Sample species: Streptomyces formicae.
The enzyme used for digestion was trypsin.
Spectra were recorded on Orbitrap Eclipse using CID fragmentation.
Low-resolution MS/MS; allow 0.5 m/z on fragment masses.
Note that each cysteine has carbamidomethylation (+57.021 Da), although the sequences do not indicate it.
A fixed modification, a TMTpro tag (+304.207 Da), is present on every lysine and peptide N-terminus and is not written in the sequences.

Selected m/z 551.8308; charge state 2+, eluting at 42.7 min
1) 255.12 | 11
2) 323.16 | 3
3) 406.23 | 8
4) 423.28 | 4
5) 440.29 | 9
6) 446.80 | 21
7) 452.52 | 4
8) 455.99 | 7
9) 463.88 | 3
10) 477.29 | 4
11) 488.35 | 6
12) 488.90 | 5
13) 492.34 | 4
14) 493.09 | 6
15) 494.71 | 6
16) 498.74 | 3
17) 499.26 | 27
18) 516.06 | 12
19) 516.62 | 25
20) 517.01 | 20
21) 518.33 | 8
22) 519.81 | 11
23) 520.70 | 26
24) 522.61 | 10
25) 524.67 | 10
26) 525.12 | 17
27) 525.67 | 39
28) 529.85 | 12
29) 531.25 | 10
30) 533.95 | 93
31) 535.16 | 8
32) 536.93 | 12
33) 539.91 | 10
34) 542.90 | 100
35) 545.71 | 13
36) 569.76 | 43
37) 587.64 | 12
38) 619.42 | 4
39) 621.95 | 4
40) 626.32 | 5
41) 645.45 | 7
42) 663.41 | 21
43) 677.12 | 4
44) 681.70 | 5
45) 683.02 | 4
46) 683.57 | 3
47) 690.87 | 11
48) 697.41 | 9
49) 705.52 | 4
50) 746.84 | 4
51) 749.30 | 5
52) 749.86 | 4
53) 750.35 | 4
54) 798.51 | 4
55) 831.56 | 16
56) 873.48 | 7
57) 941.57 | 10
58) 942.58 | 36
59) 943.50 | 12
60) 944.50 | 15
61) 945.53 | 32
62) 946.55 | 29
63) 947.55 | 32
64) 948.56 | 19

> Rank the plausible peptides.
TASVPAPR
Conf.: highly likely, 90%

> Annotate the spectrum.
{"255.12": "y2-NH3", "406.23": "b1", "423.28": "y4-NH3", "440.29": "y4", "477.29": "b2", "542.90": "precursor-H2O++", "626.32": "y6", "645.45": "b4-H2O", "663.41": "b4", "697.41": "y7", "831.56": "b6"}

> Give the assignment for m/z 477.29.
Peak m/z 477.29 -> b2: the first 2 residues (TA), charge 1+.